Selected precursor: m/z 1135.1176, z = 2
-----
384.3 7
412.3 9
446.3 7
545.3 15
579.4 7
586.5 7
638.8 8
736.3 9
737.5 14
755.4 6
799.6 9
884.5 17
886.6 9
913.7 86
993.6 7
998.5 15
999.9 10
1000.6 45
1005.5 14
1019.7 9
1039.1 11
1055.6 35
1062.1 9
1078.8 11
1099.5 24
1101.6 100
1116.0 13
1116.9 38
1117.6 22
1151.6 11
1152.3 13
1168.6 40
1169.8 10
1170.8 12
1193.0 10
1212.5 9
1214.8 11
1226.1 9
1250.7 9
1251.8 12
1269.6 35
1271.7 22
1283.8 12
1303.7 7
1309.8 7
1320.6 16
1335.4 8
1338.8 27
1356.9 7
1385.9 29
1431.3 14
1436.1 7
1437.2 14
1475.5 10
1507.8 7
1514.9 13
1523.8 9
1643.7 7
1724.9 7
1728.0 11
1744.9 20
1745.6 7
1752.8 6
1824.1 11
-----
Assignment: [Carbamidomethyl]-ALGLITEENGITSPSAIVGLEK
Match probability: 0.65
Alternative assignments: n/a
Measured neutral mass: 2268.221 Da
Annotated peaks: 446.3 y4; 545.3 y5; 913.7 y9; 1000.6 y10; 1101.6 y11; 1214.8 y12; 1271.7 y13; 1385.9 y14; 1514.9 y15; 1744.9 y17; 412.3 b4; 755.4 b7; 884.5 b8; 998.5 b9; 1055.6 b10; 1168.6 b11; 1269.6 b12; 1724.9 b17; 1824.1 b18; 1728.0 y17-NH3; 1005.5 y20-H2O 2+; 737.5 b7-H2O; 1151.6 b11-NH3; 1523.8 b15-NH3; 384.3 a4

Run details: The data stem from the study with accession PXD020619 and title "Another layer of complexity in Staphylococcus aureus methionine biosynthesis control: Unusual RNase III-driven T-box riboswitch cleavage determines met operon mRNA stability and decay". The origin of the sample is Staphylococcus aureus subsp. aureus str. Newman. The sample: strain: Newman; material: cells; medium: chemically defined medium without methionine; treatment: methionine addition after methionine deprivation; dose: 10 mM methionine. Digested with trypsin. Low-resolution MS/MS; allow 0.5 m/z on fragment masses.